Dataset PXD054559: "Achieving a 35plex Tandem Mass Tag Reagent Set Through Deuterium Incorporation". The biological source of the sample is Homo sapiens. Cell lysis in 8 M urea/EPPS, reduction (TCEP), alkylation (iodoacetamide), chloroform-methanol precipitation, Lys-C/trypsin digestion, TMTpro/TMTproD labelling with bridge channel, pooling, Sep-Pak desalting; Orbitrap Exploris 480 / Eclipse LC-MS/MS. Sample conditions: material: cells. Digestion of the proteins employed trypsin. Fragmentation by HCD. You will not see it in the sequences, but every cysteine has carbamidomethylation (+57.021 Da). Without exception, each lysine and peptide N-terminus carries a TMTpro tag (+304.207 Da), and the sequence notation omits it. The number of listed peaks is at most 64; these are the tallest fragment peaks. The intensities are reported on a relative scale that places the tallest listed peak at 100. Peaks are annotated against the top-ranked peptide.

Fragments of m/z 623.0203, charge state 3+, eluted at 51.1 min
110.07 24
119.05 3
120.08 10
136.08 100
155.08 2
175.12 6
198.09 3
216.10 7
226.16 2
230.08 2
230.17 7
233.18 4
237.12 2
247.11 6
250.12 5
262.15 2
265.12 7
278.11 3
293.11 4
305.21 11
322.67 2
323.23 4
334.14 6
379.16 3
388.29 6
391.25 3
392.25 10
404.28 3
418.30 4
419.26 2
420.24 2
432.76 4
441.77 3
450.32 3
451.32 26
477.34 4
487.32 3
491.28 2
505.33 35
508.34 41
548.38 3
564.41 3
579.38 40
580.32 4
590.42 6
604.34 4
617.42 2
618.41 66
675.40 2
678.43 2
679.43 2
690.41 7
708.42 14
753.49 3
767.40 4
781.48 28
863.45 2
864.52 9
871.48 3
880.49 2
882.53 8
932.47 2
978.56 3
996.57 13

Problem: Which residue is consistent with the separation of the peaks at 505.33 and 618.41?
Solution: The distance between the peaks is 113.08, which fits the residue mass of leucine or isoleucine (L/I), 113.08.

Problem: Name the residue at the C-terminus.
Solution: K, that is, lysine.

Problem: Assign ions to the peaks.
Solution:
451.32 → y1 +K
226.16 → y1++
508.34 → y2 +G
579.38 → y3 +A
708.42 → y4 +E
871.48 → y5 +Y
392.25 → b1 +S
505.33 → b2 +L
618.41 → b3 +I
781.48 → b4 +Y
882.53 → b5 +T
996.57 → b6 +N
690.41 → y4-H2O
487.32 → b2-H2O
864.52 → b5-H2O
978.56 → b6-H2O
477.34 → a2
590.42 → a3
753.49 → a4
198.09 → int TN-H2O
216.10 → int TN
237.12 → int YT-CO
247.11 → int YT-H2O
250.12 → int NY-CO
265.12 → int YT
278.11 → int NY
293.11 → int YE
379.16 → int YTN
136.08 → imm Y
305.21 → tag ion

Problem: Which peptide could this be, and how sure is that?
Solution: SLIYTNYEAGK (0.99)

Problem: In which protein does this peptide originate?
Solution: Glutathione S-transferase P (GSTP1, P09211), residues 106 to 116.

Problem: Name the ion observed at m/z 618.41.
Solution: The peak at m/z 618.41 belongs to b3, i.e. the first 3 residues (SLI), charge 1+.

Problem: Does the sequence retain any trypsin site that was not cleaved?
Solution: No.